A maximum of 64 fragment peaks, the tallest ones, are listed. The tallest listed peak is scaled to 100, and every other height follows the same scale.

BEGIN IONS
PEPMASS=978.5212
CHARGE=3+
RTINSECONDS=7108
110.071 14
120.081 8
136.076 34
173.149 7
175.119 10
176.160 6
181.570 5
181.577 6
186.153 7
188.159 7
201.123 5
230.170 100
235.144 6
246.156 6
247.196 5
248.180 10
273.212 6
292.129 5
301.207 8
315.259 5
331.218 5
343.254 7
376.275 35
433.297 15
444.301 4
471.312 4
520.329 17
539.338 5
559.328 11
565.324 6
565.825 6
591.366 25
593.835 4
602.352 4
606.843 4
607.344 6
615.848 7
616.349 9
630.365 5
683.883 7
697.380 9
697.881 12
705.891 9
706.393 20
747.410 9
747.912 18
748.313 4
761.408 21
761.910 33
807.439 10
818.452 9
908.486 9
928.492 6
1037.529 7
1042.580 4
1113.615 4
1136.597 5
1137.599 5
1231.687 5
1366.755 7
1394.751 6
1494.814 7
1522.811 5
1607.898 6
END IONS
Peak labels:
376.275 → y(1) +K(tmt)
433.297 → y(2) +G
520.329 → y(3) +S
591.366 → y(4) +A
706.393 → y(5) +D
807.439 → y(6) +T
908.486 → y(7) +T
1037.529 → y(8) +E
1136.597 → y(9) +V
331.218 → b(1) +(tmt)-T
444.301 → b(2) +L
559.328 → b(3) +D
565.324 → b(8)++
615.848 → b(9)++ +T
697.380 → b(10)++ +Y
761.408 → b(11)++ +Q
928.492 → b(6)-NH3
606.843 → b(9)-H2O++
292.129 → int(YQ)
136.076 → Imm-Y
230.170 → whole tag
565.825 → b(8)++ iso1
607.344 → b(9)-H2O++ iso1
616.349 → b(9)++ iso1
697.881 → b(10)++ iso1
761.910 → b(11)++ iso1
1137.599 → y(9) iso1
Assignment: (tmt)-TLDRETIATYQLYVETTDASGK(tmt)
Probability: 0.99
Lower-ranked matches: none
Error: -0.6 ppm; Bonds covered: 16 of 21; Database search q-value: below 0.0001; Observed mass: 2932.542 Da; Residues the ladder does not order: R4-A8, L12-Y13

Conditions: The sample was taken from Mus musculus. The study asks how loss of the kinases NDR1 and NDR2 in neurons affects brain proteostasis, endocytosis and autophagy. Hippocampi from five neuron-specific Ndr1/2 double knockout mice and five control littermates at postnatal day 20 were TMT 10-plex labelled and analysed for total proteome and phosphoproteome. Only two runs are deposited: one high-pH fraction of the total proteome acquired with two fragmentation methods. Recorded for this sample: strain: C57BL/6J background; material: hippocampus; time: postnatal day 20; extract: total proteome (phospho-enrichment flow-through), high-pH reversed-phase fraction; tmt mix: 5 control and 5 Ndr1/2 double knockout hippocampi; fraction: high-pH fraction 4. The protein sample was treated with trypsin for digestion. Which instrument and fragmentation? Orbitrap Eclipse and HCD.